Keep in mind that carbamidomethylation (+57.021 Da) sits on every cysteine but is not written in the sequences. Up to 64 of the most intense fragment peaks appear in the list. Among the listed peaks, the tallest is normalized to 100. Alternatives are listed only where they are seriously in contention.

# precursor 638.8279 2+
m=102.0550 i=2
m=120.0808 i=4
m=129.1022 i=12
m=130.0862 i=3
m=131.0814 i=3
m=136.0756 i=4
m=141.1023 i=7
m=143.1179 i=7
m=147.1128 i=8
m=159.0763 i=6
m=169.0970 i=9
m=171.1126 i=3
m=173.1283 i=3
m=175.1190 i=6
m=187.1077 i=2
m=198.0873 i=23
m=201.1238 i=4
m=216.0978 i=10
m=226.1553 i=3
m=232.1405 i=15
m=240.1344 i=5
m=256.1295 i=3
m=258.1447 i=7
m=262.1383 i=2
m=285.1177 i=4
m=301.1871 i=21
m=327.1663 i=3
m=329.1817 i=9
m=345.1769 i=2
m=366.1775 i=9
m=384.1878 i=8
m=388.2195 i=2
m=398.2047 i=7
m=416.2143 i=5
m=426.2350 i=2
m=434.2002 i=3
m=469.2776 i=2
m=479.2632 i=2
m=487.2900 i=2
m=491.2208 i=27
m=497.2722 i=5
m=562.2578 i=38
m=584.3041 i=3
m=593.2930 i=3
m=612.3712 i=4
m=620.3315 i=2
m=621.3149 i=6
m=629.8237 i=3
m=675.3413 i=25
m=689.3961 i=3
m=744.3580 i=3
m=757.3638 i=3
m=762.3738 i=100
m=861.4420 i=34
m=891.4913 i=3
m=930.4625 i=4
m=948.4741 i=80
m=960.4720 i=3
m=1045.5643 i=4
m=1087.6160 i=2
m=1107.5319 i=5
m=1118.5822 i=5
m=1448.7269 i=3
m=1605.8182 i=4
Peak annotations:
- y1, 175.1190
- y2, 232.1405
- y4, 434.2002
- y5, 491.2208
- y6, 562.2578
- y7, 675.3413
- y8, 762.3738
- y9, 861.4420
- y10, 948.4741
- y12, 1118.5822
- b2, 159.0763
- b3, 216.0978
- b4, 329.1817
- b5, 416.2143
- y8-H2O, 744.3580
- y10-H2O, 930.4625
- b3-H2O, 198.0873
- b5-H2O, 398.2047
- b6-H2O, 497.2722
- b7-H2O, 584.3041
- a2, 131.0814
- a4, 301.1871
- a5, 388.2195
- precursor-H2O²⁺, 629.8237
- internal-GL-CO, 143.1179
- internal-SV-H2O, 169.0970
- internal-GL, 171.1126
- internal-LS-CO, 173.1283
- internal-SV, 187.1077
- internal-LS, 201.1238
- internal-SGL-H2O, 240.1344
- internal-SGL, 258.1447
- internal-SGLS, 345.1769
Putative peptide: ASGLSVSLAGSDGR (high)
Modified residues: none; Chemical formula: C51H89N17O21; Calculated mass: 1275.6419 Da; Bond coverage: 11 of 13; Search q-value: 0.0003; Neutral mass: 1275.641 Da

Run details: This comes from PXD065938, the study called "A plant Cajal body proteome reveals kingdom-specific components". The sample is from Nicotiana benthamiana. Conditions of this sample: material: leaf nuclear fractions and isolated Cajal bodies; extract: fluorescence-activated sorted nuclei and particles, crosslink reversed; method: label-free, Orbitrap Exploris 480, top20 HCD; pooled peak list. Digestion of the proteins employed trypsin. Processing: isotope clusters collapsed and converted to charge 1; other peaks left as measured.